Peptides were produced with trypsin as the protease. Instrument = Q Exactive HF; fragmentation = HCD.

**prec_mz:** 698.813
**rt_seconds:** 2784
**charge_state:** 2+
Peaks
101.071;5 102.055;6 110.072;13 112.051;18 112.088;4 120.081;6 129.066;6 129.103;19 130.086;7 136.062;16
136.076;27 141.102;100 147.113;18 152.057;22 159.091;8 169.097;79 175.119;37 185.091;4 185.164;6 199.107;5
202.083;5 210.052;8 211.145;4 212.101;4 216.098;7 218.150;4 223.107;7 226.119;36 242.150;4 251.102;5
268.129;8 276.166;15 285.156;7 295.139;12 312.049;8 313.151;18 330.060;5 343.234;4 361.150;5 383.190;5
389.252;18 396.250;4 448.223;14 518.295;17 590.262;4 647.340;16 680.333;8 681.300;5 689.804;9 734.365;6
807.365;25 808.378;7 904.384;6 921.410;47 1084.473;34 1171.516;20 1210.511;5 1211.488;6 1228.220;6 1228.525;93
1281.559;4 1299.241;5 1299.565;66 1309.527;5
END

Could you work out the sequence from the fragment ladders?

The precursor ion at m/z 698.813 carries charge 2+, so its neutral mass is 1395.611 Da.

The y ions, taken from the C-terminus, build up from water plus a proton (19.018):
y1 175.119: +156.101 = R
y2 276.166: +101.047 = T
y3 389.252: +113.086 = L/I
y4 518.295: +129.043 = E
y5 647.340: +129.045 = E
y6 807.365: +160.025 = C(+57.02)
y7 921.410: +114.045 = N
y8 1084.473: +163.063 = Y
y9 1171.516: +87.043 = S
y10 1228.525: +57.009 = G
y11 1299.565: +71.040 = A
What remains between the final y ion and the whole peptide (MH+)? 97.05 = P

Reading from the N-terminal end, the b series starts at a proton (1.007):
b2 169.097: +168.090 = a gap that fits A + P (order open)
b3 226.119: +57.022 = G
b4 313.151: +87.032 = S
b6 590.262: +277.111 = a gap that fits N + Y (order open)

Matched to PAGSYNC(cam)EELTR, 1395.609 Da calc. The masses do not tell L from I, so that choice is not read from the ladders.

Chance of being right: 99%
Annotation:
- 101.071: internal AG-CO
- 102.055: immonium E
- 112.088: immonium R-NH3
- 129.066: internal AG
- 136.076: immonium Y
- 141.102: a2
- 169.097: b2
- 175.119: y1
- 216.098: internal AGS
- 223.107: internal SY-CO
- 226.119: b3
- 251.102: internal SY
- 276.166: y2
- 285.156: a4
- 295.139: b4-H2O
- 313.151: b4
- 389.252: y3
- 518.295: y4
- 590.262: b6
- 647.340: y5
- 689.804: parent-H2O++
- 807.365: y6
- 904.384: y7-NH3
- 921.410: y7
- 1084.473: y8
- 1171.516: y9
- 1210.511: y10-H2O
- 1211.488: y10-NH3
- 1228.525: y10
- 1281.559: y11-H2O
- 1299.565: y11